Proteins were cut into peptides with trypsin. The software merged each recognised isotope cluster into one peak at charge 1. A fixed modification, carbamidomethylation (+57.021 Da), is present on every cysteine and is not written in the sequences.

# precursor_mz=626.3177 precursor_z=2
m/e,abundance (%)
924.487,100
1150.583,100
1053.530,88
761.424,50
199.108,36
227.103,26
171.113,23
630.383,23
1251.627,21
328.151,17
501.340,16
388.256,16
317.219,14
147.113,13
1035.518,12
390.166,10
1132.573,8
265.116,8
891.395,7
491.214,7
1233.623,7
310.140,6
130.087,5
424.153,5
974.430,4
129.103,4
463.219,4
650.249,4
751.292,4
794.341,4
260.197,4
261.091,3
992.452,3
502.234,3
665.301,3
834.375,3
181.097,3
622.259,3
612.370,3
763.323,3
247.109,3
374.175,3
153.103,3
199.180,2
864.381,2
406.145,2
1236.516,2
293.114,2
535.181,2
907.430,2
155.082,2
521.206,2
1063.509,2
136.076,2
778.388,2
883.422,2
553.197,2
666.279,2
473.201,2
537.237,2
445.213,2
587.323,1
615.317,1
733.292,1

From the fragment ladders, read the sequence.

The precursor ion (m/z 626.3177, charge 2+) has a neutral mass of 1250.621 Da.

y series (read from the C-terminus; start 19.018, water plus a proton):
y1 147.113: +128.095 = K
y2 260.197: +113.084 = L/I
y3 317.219: +57.022 = G
y4 388.256: +71.037 = A
y5 501.340: +113.084 = L/I
y6 630.383: +129.043 = E
y7 761.424: +131.041 = M
y8 924.487: +163.063 = Y
y9 1053.530: +129.043 = E
y10 1150.583: +97.053 = P
What is left from the last y ion to MH+: 101.05 = T

b series from the N-terminal end, starting value H+ (1.007):
b2 199.108: +198.101 = a gap that could be P + T
b3 328.151: +129.043 = E
b4 491.214: +163.063 = Y
b5 622.259: +131.045 = M
b6 751.292: +129.033 = E
b7 864.381: +113.089 = L/I

The spectrum is assigned to TPEYMELAGIK, calculated mass 1250.622 Da. The mass differences alone cannot distinguish L from I.

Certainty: 99%
Explained peaks:
924.487 y8
1150.583 y10
1053.530 y9
761.424 y7
199.108 b2
227.103 PE internal
171.113 a2
630.383 y6
1251.627 precursor
328.151 b3
501.340 y5
388.256 y4
317.219 y3
147.113 y1
1035.518 y9-H2O
390.166 PEY internal
1132.573 y10-H2O
491.214 b4
310.140 b3-H2O
130.087 y1-NH3
424.153 EYM internal
974.430 b9-H2O
129.103 y1-H2O
463.219 a4
650.249 PEYME internal
751.292 b6
260.197 y2
261.091 ME internal
181.097 b2-H2O
622.259 b5
612.370 y6-H2O
374.175 MEL internal
864.381 b7
406.145 EYM-H2O internal
293.114 EY internal
521.206 PEYM internal
136.076 Imm-Y
553.197 EYME internal
473.201 b4-H2O
537.237 YMEL internal
445.213 MELA internal
733.292 b6-H2O